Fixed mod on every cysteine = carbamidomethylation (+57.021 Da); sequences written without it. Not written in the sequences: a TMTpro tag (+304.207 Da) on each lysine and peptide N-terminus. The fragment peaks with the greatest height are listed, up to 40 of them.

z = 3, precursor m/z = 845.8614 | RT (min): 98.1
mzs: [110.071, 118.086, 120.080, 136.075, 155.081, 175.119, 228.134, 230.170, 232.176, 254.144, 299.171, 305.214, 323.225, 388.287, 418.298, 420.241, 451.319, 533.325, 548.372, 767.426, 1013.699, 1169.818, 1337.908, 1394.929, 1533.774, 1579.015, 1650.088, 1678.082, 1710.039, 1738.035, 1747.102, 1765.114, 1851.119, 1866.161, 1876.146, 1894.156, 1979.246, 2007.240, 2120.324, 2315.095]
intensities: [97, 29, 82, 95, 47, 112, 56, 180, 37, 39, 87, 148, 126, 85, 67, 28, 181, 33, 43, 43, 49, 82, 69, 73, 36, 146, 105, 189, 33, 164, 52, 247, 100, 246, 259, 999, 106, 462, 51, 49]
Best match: KKPAGPSVSELIVQAV 99%
Modified residues: only the fixed ones; Calculated mass: 2534.5617 Da; Backbone bonds with an ion: 10 of 15; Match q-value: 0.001; Protein: Histone H1.1 (H1-1, P43275); Measured neutral mass: 2534.562 Da
Peak labels:
| m/z | ion |
|---|---|
| 1894.16 | b10 |
| 2007.24 | b11 |
| 1876.15 | b10-H2O |
| 1765.11 | b9 |
| 1866.16 | a10 |
| 1678.08 | b8 |
| 305.21 | intact tag |
| 1579.02 | b7 |
| 1979.25 | a11 |
| 1650.09 | a8 |
| 299.17 | y3-H2O |
| 1169.82 | b2 |
| 1394.93 | b5 |
| 1337.91 | b4 |
| 228.13 | int VQ |
| 1747.10 | b9-H2O |
| 2120.32 | b12 |
| 155.08 | int GP |
| 118.09 | y1 |

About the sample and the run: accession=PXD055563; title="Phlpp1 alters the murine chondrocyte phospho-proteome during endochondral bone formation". The biological source of the sample is Mus musculus. The sample: material: chondrocytes; extract: total protein (unenriched); fraction: 07. Protein digestion was performed with trypsin. The data come from Orbitrap Fusion Lumos.